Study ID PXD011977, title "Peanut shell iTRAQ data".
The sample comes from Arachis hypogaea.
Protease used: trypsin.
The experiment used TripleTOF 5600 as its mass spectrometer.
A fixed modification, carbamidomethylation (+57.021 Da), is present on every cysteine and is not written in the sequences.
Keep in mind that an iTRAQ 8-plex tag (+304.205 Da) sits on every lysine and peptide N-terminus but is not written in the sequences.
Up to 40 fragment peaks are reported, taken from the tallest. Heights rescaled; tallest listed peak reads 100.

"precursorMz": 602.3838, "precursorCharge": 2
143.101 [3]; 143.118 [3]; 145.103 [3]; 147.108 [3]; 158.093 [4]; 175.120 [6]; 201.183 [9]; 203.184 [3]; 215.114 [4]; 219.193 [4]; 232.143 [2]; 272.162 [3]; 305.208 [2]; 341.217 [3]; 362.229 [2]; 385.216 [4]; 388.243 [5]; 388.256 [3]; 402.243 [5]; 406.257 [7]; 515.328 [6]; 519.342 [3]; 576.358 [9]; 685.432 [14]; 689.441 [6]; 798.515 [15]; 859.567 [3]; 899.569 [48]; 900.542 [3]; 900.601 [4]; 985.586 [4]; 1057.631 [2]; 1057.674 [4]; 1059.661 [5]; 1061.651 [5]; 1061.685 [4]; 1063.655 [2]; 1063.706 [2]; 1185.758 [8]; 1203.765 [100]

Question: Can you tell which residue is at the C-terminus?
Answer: Residue: arginine (R).

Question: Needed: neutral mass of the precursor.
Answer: 1202.753 Da. Working: subtract the proton mass 1.00728 from the m/z, then multiply by 2.

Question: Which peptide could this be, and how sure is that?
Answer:
* TLGILGLGR | 99%

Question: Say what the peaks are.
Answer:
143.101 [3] n/a; 143.118 [3] n/a; 145.103 [3] n/a; 147.108 [3] n/a; 158.093 [4] y1-NH3+; 175.120 [6] y1+; 201.183 [9] n/a; 203.184 [3] n/a; 215.114 [4] y2-NH3+; 219.193 [4] n/a; 232.143 [2] y2+; 272.162 [3] n/a; 305.208 [2] n/a; 341.217 [3] int. GILG; 362.229 [2] n/a; 385.216 [4] y4-NH3+; 388.243 [5] n/a; 388.256 [3] n/a; 402.243 [5] y4+; 406.257 [7] b1+; 515.328 [6] y5+; 519.342 [3] b2+; 576.358 [9] b3+; 685.432 [14] y7+; 689.441 [6] b4+; 798.515 [15] y8+; 859.567 [3] b6+; 899.569 [48] n/a; 900.542 [3] n/a; 900.601 [4] n/a; 985.586 [4] n/a; 1057.631 [2] n/a; 1057.674 [4] n/a; 1059.661 [5] n/a; 1061.651 [5] n/a; 1061.685 [4] n/a; 1063.655 [2] n/a; 1063.706 [2] n/a; 1185.758 [8] n/a; 1203.765 [100] p+

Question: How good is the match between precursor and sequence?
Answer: We calculate m/z 602.3900, so the error is -10.2 ppm.

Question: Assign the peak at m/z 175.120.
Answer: The signal at m/z 175.120 corresponds to y1+, namely the last residue (R), charge 1+.

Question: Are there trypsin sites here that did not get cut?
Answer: No missed sites.

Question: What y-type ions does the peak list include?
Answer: y1, y2, y4, y5, y7 and y8.